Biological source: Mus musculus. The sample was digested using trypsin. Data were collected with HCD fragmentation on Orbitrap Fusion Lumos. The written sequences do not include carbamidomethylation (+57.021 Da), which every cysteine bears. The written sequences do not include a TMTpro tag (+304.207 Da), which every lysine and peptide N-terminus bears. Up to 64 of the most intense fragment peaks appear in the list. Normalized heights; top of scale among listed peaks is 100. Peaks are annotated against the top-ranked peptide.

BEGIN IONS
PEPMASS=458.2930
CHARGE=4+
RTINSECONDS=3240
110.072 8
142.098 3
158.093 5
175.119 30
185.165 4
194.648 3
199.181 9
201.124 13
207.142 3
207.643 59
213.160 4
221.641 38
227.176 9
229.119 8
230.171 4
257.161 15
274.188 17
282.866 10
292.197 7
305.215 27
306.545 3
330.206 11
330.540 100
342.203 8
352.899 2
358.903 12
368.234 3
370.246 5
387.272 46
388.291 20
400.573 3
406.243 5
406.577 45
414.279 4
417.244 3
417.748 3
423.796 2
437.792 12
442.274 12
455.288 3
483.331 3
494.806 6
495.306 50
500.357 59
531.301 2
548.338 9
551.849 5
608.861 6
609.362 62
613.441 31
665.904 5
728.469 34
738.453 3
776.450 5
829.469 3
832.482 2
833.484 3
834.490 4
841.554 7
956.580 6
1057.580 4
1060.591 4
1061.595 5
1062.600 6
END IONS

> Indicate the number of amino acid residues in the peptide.
Length: 10 residues.

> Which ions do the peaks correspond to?
H immonium (110.07), y1-NH3 (158.09), y1 (175.12), internal IV-CO (185.17), internal IL-CO (199.18), internal DI-CO (201.12), internal IV (213.16), b1++ (221.64), internal IL (227.18), internal DI (229.12), y2-NH3 (257.16), y2 (274.19), b2+++ (292.20), cleaved tag (305.22), b3+++ (330.54), internal IDI (342.20), b4+++ (368.23), y3-NH3 (370.25), y3 (387.27), b5+++ (406.58), a1 (414.28), b2++ (437.79), b1 (442.27), internal IDIL (455.29), y4-NH3 (483.33), b3++ (495.31), y4 (500.36), internal KD (548.34), b4++ (551.85), b5++ (609.36), y5 (613.44), b6++ (665.90), y6 (728.47), internal KDID (776.45), y7 (841.55), y8 (956.58)

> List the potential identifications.
HKDIDILIVR (prob. 99%)